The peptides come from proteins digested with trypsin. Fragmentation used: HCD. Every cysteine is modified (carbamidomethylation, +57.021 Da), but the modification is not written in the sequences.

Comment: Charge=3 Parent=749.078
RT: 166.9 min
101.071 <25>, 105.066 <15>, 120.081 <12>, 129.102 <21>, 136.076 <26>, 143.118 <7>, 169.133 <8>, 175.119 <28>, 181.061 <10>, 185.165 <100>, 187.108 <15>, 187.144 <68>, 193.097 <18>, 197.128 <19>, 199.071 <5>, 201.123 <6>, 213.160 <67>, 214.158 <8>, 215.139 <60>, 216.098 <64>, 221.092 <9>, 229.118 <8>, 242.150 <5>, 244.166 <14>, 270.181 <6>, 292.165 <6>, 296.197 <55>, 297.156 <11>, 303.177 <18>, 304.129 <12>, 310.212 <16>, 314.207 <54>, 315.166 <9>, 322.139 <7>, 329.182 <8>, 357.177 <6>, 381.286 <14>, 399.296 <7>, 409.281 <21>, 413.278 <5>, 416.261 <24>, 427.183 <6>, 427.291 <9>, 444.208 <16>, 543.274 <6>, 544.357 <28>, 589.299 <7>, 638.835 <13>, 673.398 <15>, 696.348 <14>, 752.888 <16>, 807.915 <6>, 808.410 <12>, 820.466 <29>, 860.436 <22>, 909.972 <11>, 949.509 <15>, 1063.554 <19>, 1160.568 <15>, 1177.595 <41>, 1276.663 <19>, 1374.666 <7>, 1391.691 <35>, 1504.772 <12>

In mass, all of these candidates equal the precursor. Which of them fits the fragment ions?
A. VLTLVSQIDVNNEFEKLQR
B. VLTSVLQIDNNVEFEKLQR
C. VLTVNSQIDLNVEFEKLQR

A, peptide VLTLVSQIDVNNEFEKLQR.

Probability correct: 0.99
Assigned peaks:
y1: 175.119
y2: 303.177
y3: 416.261
y4: 544.357
y5: 673.398
y6: 820.466
y7: 949.509
y8: 1063.554
y9: 1177.595
y9++: 589.299
y10: 1276.663
y10++: 638.835
y11: 1391.691
y11++: 696.348
y12: 1504.772
y12++: 752.888
y14++: 860.436
y15++: 909.972
b2: 213.160
b3: 314.207
b4: 427.291
y9-NH3: 1160.568
y11-NH3: 1374.666
y13-H2O++: 807.915
y13-NH3++: 808.410
b3-H2O: 296.197
b4-H2O: 409.281
a2: 185.165
a4: 399.296
internal-VS: 187.108
internal-LT-CO: 187.144
internal-LT-H2O: 197.128
internal-ID-CO: 201.123
internal-LT: 215.139
internal-SQ: 216.098
internal-ID: 229.118
internal-QI: 242.150
internal-VSQ-H2O: 297.156
internal-VSQ: 315.166
internal-SQI: 329.182
internal-QID: 357.177
internal-SQID: 444.208
imm Q: 101.071
imm F: 120.081